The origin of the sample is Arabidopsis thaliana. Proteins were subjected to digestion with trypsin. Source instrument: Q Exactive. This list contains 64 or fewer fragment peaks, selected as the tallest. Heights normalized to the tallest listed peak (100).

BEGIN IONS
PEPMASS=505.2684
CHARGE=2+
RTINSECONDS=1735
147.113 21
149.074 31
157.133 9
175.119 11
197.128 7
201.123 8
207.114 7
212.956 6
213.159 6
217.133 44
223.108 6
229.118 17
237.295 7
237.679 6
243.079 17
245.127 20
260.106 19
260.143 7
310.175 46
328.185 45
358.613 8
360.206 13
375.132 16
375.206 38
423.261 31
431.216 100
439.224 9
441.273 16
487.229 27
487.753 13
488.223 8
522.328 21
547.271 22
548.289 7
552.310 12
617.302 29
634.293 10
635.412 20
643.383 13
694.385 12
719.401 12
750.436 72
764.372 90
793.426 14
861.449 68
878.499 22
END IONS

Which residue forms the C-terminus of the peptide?
Lysine (K)

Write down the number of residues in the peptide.
It has 8 residues.

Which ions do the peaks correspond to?
m/z 147.113: y1
m/z 310.175: y2
m/z 423.261: y3
m/z 522.328: y4
m/z 635.412: y5
m/z 750.436: y6
m/z 878.499: y7
m/z 260.106: b2
m/z 375.132: b3
m/z 243.079: b2-NH3
m/z 328.185: int(DIV)
m/z 441.273: int(DIVL)

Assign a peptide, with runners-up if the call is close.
{"MQDIVLYK": 0.90}

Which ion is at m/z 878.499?
Ion: y7. m/z: 878.499. Corresponds to the last 7 residues (QDIVLYK), charge 1+.

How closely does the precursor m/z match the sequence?
The calculated m/z equals 505.2730; accordingly, the error equals -9.1 ppm.